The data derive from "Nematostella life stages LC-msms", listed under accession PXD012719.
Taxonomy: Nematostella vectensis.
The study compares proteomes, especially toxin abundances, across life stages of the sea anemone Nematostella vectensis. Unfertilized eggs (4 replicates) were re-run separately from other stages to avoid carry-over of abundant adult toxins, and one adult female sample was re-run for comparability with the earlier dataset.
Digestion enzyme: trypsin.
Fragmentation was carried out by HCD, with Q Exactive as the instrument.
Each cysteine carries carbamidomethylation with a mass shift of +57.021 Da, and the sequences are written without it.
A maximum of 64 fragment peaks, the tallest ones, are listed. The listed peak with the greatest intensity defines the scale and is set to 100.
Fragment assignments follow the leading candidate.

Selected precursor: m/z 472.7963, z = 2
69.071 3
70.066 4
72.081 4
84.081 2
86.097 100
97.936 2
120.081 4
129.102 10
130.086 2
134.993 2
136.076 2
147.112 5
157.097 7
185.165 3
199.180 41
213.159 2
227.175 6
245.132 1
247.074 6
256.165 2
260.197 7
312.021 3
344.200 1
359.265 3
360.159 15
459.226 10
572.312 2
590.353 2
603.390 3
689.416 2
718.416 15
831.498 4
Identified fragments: 72.081 = imm V | 84.081 = imm K-NH3 | 86.097 = imm L/I | 129.102 = y1-H2O+ | 130.086 = y1-NH3+ | 147.112 = y1+ | 185.165 = int. LV-CO | 199.180 = a2+ | 213.159 = int. LV | 227.175 = b2+ | 245.132 = int. ML | 247.074 = int. DM | 260.197 = y2+ | 344.200 = int. MLV | 359.265 = y3+ | 360.159 = int. IDM | 459.226 = int. DMLV | 603.390 = y5+ | 718.416 = y6+ | 831.498 = y7+
Candidate: IIDMLVIK [99%]
Formula: C44H81N9O11S
Monoisotopic mass: 943.5776 Da
Precursor mass error: +0.4 ppm
Protein match: NADH dehydrogenase [ubiquinone] 1 alpha subcomplex subunit 6 (NEMVEDRAFT_v1g193830, A7SUW1)
Protein positions: 76-83
Precursor neutral mass: 943.578 Da
Residues the ladder does not order: M4-L5